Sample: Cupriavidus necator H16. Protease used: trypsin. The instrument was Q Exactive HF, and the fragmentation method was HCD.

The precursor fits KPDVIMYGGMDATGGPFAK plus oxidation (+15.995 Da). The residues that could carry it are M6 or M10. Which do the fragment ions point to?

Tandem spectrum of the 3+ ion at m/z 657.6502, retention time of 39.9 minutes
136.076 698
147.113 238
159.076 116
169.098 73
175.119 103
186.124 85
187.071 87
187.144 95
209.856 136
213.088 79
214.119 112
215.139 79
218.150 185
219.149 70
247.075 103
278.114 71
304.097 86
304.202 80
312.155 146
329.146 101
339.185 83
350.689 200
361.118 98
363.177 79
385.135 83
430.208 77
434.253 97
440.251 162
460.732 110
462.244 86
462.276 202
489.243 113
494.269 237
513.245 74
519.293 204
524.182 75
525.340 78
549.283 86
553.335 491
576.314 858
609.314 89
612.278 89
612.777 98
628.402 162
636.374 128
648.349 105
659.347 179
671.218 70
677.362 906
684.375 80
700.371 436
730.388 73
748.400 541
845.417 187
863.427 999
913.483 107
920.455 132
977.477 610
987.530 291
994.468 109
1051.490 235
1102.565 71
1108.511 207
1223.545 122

When tested against b6 at 700.371, b9 at 977.477 and y11 at 1051.490, the placement at M6 holds and the placement at M10 does not. The site is M6, and the peptide is written KPDVIM(+15.99)YGGMDATGGPFAK.

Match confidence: 0.99
Labelled peaks: b7 = 863.43, y7 = 677.36, y6 = 576.31, imm(Y) = 136.08, b9 = 977.48, y8 = 748.40, b5 = 553.34, b6 = 700.37, y1 = 147.11, y11 = 1051.49, b10 = 1108.51, y5 = 519.29, y4 = 462.28, b6(2+) = 350.69, b7-H2O = 845.42, y2 = 218.15, y7-H2O = 659.35, b4 = 440.25, internal PDV = 312.16, b8 = 920.46, b6-CH4SO = 636.37, b11 = 1223.55, internal TG = 159.08, b9(2+) = 489.24, b8(2+) = 460.73, y10 = 994.47, b9-CH4SO = 913.48, internal MD = 247.08, internal GGMD = 361.12, b11(2+)+i = 612.78, b11(2+) = 612.28, internal DA = 187.07, internal GMD = 304.10, y7(2+) = 339.19, internal PD = 213.09, a5 = 525.34, y8-H2O = 730.39, internal YGG = 278.11